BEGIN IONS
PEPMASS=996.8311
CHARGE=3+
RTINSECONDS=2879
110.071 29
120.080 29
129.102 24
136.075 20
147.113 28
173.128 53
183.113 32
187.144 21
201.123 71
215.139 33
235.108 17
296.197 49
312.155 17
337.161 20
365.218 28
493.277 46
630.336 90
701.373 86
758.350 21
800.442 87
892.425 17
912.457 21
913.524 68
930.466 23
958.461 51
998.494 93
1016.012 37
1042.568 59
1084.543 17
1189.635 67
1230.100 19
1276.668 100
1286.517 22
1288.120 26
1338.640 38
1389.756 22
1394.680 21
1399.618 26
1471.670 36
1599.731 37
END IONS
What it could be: {"VTLTDGSFHPVDSDQLSFELVAHQAFK": 0.99}
Theoretical neutral mass: 2987.4665 Da; Matched intensity: 86%; Organism: Prevotella intermedia; Measured neutral mass: 2987.471 Da; Order not shown by the fragments: V1-T2, T4-D5, G6-F8, P10-D14, A25-F26
Peaks accounted for: {"110.071": "imm. H", "120.080": "imm. F", "129.102": "y1-H2O", "147.113": "y1", "173.128": "a2", "183.113": "y3^2", "187.144": "internal TL-CO", "201.123": "b2", "215.139": "internal TL", "235.108": "internal SF", "296.197": "b3-H2O", "312.155": "internal PVD", "337.161": "internal AHQ", "365.218": "y3", "493.277": "y4", "630.336": "y5", "701.373": "y6", "800.442": "y7", "892.425": "y24^3", "913.524": "y8", "930.466": "a9", "958.461": "b9", "1016.012": "y18^2", "1042.568": "y9", "1084.543": "y19^2", "1189.635": "y10", "1230.100": "y22^2", "1276.668": "y11", "1338.640": "b13-H2O", "1389.756": "y12", "1394.680": "y25^2", "1471.670": "b14", "1599.731": "b15"}

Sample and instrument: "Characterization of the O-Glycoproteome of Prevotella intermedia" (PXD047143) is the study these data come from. Sampled organism(s): Prevotella intermedia ATCC 25611 = DSM 20706. Recorded for this sample: strain: ATCC 25611. Protease used: trypsin. Spectra were acquired on Orbitrap Fusion Lumos.